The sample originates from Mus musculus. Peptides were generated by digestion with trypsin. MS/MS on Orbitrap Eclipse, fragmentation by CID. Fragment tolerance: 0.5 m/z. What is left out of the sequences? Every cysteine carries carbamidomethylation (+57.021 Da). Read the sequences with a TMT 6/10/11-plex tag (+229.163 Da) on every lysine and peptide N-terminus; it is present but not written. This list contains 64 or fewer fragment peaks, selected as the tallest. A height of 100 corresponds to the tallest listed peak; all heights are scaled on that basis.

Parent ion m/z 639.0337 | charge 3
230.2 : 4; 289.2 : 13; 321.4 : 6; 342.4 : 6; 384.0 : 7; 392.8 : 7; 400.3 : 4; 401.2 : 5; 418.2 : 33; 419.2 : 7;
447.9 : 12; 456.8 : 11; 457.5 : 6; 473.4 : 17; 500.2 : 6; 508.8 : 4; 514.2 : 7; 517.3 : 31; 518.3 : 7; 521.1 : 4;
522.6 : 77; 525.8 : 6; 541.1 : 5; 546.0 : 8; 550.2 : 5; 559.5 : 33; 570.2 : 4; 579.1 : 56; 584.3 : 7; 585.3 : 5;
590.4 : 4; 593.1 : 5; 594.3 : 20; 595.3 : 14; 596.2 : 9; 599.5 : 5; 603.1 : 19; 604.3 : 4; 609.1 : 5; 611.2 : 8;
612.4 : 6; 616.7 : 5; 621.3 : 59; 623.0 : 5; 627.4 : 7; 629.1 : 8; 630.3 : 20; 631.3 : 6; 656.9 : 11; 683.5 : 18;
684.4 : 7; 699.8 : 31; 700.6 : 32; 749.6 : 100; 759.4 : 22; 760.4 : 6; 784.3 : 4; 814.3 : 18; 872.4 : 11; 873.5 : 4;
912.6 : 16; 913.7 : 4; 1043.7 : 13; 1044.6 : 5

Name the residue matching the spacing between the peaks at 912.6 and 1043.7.
Peak-to-peak difference 131.1; matches methionine (M), residue mass 131.0.

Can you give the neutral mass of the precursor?
The m/z less the proton mass (1.00728), all multiplied by 3, is 1914.079 Da.

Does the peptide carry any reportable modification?
No reportable modification.

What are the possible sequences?
IQIVTQMLELVENR
Posterior probability: 99%

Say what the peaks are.
749.6: b(11)^2, 522.6: b(7)^2, 579.1: b(8)^2, 418.2: y(3), 699.8: b(10)^2, 517.3: y(4), 759.4: y(6), 630.3: y(5), 814.3: b(12)^2, 683.5: b(4), 912.6: b(6), 289.2: y(2), 1043.7: b(7), 456.8: b(6)^2, 872.4: y(7), 684.4: b(4) iso1, 518.3: y(4) iso1, 419.2: y(3) iso1, 760.4: y(6) iso1, 500.2: y(4)-NH3, 631.3: y(5) iso1, 401.2: y(3)-NH3, 616.7: y(10)^2, 1044.6: b(7) iso1, 873.5: y(7) iso1, 400.3: y(3)-H2O, 913.7: b(6) iso1

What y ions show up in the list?
y2, y3, y4, y5, y6, y7 and y10.

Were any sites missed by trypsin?
It has none.

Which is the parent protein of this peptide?
Inhibitor of growth protein 2 (Ing2, Q9ESK4), residues 102 to 115.

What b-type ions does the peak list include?
b4, b6, b7, b8, b10, b11 and b12.